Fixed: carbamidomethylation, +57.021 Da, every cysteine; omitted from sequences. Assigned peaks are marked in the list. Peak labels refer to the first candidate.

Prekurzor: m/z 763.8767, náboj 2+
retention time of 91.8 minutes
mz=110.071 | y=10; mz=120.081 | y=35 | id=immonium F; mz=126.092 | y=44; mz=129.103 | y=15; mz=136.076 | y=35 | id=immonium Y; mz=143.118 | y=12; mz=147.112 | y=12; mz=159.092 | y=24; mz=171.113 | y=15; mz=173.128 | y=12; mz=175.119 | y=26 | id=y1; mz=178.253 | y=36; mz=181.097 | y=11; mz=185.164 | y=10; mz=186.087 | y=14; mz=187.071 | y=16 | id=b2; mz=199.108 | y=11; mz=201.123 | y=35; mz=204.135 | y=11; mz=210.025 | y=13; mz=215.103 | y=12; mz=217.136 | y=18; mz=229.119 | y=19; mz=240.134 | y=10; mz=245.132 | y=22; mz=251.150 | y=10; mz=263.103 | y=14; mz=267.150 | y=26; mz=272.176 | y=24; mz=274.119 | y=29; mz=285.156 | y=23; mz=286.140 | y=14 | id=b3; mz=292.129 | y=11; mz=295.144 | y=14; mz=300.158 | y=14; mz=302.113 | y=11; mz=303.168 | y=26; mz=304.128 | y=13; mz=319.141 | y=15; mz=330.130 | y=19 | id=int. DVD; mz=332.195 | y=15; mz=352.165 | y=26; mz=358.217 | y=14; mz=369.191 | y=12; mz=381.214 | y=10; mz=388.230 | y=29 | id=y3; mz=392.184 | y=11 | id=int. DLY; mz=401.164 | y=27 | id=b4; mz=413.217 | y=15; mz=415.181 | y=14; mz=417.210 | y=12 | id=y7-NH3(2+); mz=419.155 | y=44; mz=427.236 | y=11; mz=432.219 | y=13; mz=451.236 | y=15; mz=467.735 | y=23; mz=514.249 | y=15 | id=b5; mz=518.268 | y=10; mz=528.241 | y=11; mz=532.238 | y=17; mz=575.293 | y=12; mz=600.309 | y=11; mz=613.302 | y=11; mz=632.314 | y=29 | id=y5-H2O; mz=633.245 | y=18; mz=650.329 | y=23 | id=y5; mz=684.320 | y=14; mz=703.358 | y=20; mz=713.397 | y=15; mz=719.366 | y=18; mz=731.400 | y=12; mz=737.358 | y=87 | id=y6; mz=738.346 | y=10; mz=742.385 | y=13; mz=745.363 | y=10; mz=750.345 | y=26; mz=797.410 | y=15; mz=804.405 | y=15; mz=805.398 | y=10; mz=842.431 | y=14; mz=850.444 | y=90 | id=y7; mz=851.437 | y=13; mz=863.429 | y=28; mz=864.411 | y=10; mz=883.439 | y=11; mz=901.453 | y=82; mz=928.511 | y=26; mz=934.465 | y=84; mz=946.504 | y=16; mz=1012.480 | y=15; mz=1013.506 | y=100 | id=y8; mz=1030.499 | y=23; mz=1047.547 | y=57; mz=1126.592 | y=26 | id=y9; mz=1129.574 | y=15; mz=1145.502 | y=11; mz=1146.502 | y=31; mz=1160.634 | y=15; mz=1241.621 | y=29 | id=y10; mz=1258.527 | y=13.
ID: ADVDLYISFDNVR
Confidence in the match: confident
Molecular formula: C68H103N17O23; Backbone bonds with an ion: 9 of 12; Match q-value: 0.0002; Protein: D-xylose-binding periplasmic protein (Moth_2022, Q2RGX1); Species: Moorella thermoacetica; Observed mass: 1525.739 Da; Cleavage: one end was not made by the enzyme; Residues whose order the peaks leave open: A1-D2, F9-D10, N11-V12

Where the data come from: The sample derives from Moorella thermoacetica ATCC 39073. Digested with trypsin. Mass spectrometer Orbitrap Fusion Lumos, fragmentation HCD.